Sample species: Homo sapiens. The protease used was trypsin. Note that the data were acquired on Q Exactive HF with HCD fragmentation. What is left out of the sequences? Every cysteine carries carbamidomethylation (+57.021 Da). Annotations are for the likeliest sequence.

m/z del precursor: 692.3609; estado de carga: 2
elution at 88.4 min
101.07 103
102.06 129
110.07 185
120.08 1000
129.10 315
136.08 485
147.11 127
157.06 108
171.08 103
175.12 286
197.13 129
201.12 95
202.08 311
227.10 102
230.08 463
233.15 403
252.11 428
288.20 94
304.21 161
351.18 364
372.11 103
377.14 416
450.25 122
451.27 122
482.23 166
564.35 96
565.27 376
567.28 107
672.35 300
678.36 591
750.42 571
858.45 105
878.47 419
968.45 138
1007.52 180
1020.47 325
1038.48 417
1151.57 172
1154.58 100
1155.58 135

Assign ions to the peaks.
233.15 [y2] | 252.11 [b2] | 351.18 [b3] | 450.25 [b4] | 565.27 [b5] | 678.36 [b6] | 1038.48 [b10] | 1151.57 [b11] | 102.06 [y1-H2O] | 482.23 [b9-H2O²⁺] | 1020.47 [b10-H2O] | 567.28 [b11-H2O²⁺] | 110.07 [imm H]

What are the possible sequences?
{"NHVVDISESGLIT": "confident, 99%"}

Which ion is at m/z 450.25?
m/z 450.25, ion b4, the first 4 residues (NHVV), charge 1+.

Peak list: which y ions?
y2.